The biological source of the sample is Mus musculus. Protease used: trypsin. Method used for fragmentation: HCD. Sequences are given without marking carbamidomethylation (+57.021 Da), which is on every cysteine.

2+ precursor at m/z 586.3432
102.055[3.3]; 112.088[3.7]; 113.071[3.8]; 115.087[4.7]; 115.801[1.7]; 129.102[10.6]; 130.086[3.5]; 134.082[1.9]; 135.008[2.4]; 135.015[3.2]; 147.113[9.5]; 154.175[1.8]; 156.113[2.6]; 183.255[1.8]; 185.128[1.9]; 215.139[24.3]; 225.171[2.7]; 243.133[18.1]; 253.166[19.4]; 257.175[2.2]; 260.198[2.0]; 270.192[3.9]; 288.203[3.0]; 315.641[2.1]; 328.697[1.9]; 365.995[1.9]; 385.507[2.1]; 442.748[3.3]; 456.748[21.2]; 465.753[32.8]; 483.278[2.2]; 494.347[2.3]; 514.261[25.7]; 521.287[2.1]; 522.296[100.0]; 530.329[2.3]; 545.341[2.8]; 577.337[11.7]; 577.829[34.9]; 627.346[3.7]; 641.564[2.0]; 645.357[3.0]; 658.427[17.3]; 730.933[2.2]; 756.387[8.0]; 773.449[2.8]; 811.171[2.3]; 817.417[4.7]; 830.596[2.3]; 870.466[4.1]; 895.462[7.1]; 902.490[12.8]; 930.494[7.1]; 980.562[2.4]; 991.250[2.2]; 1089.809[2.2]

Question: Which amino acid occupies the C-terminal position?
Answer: K, lysine.

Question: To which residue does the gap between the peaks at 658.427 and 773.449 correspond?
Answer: Delta = 115.022; match: aspartate (D) (residue mass 115.027).

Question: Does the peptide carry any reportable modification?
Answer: Negative.

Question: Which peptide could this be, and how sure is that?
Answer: LREDLERLK
Posterior probability: 99%
Other candidates: none

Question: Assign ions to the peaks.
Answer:
mz,ion
147.113,y1
260.198,y2
545.341,y4
658.427,y5
773.449,y6
902.490,y7
270.192,b2
514.261,b4
627.346,b5
756.387,b6
456.748,b7++
129.102,y1-H2O
130.086,y1-NH3
442.748,y7-H2O++
521.287,y8-NH3++
253.166,b2-NH3
895.462,b7-NH3
577.337,prec-H2O++
577.829,prec-NH3++
215.139,LE-CO internal
243.133,LE internal
102.055,immonium E
112.088,immonium R-NH3

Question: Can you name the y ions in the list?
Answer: y1, y2, y4, y5, y6 and y7.